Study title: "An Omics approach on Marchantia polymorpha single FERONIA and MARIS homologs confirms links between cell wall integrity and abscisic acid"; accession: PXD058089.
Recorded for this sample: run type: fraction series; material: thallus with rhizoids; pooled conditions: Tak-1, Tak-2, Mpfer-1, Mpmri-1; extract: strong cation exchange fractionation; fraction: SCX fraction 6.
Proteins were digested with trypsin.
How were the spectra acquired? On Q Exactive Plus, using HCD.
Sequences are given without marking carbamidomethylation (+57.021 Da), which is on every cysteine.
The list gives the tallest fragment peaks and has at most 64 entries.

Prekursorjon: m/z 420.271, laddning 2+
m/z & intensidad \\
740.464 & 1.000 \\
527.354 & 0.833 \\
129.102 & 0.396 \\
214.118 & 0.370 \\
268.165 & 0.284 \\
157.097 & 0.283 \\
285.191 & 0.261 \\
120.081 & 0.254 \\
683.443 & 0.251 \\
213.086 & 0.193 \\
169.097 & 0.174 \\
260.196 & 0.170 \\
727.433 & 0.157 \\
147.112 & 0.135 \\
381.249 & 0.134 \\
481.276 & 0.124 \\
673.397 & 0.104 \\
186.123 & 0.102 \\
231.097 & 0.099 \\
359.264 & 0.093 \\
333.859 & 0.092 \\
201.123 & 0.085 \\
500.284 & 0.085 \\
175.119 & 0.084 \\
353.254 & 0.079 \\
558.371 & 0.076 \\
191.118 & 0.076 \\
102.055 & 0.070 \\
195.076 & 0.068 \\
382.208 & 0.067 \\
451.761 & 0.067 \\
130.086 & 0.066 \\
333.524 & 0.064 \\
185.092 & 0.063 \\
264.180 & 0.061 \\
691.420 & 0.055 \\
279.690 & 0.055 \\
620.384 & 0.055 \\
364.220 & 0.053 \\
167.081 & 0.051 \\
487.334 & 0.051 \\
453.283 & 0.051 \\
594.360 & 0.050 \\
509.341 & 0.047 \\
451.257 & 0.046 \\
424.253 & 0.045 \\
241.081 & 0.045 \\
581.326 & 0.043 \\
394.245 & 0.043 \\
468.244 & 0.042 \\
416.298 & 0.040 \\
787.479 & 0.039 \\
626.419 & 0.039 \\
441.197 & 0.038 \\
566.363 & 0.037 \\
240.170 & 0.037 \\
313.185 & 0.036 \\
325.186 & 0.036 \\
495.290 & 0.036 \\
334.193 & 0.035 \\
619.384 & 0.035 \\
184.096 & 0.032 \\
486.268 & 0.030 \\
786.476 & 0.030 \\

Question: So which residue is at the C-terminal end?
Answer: That is lysine (K).

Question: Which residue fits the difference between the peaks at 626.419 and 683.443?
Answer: Difference 57.024, in line with glycine (G) (residue mass 57.021).

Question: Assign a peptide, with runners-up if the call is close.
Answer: VGGVPAVLK, 0.99

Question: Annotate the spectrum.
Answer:
y8+	740.464
y5+	527.354
a2+	129.102
b3+	214.118
internal VPA	268.165
b2+	157.097
a4+	285.191
y7+	683.443
internal PA	169.097
y2+	260.196
y1+	147.112
internal PAVL	381.249
b6+	481.276
a3+	186.123
y3+	359.264
y1-NH3+	130.086
y5++	264.180
a6+	453.283
y6+	626.419
b4+	313.185
internal GVPA	325.186
Another precursor seems to contribute: EEPDLDAALKR (3+), giving y1+ 175.119, y3+ 416.298, y4+ 487.334, y5+ 558.371, y6+ 673.397, y7+ 786.476